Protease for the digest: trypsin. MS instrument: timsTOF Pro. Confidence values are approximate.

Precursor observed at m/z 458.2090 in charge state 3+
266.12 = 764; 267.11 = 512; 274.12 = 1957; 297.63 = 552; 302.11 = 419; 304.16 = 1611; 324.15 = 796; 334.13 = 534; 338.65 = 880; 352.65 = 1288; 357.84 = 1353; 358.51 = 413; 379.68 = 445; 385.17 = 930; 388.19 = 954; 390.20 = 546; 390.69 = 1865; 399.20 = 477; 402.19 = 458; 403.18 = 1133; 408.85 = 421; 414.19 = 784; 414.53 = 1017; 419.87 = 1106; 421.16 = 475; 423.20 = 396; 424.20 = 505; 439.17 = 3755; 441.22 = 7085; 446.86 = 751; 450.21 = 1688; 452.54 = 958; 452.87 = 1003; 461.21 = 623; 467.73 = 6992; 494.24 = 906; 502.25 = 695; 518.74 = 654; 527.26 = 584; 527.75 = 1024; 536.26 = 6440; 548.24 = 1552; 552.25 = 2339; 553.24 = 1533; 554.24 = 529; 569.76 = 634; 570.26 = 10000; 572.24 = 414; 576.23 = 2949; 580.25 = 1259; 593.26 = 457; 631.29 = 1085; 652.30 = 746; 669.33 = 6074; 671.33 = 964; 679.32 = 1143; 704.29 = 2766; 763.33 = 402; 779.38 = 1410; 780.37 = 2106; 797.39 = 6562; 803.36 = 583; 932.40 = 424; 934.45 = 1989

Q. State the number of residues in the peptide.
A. Residue count: 10.

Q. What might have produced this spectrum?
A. DWHHQVEHER
Probability: 99%

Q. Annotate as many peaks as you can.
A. 266.12 int. HQ | 267.11 int. EH | 274.12 a2 | 302.11 b2 | 304.16 y2 | 324.15 int. WH | 352.65 b5^2 | 357.84 y8^3 | 390.20 y6-H2O^2 | 390.69 y6-NH3^2 | 399.20 y6^2 | 402.19 b6^2 | 403.18 int. HHQ | 419.87 y9^3 | 421.16 b3-H2O | 424.20 y3-NH3 | 439.17 b3 | 441.22 y3 | 452.54 precursor-NH3^3 | 452.87 precursor-NH3^3+i | 461.21 int. WHH | 467.73 y7^2 | 494.24 int. HQVE | 502.25 int. HHQV | 527.26 y8-H2O^2 | 527.75 y8-NH3^2 | 536.26 y8^2 | 548.24 a4 | 552.25 y4-H2O | 570.26 y4 | 576.23 b4 | 652.30 y5-NH3 | 669.33 y5 | 704.29 b5 | 779.38 y6-H2O | 780.37 y6-NH3 | 797.39 y6 | 803.36 b6 | 932.40 b7 | 934.45 y7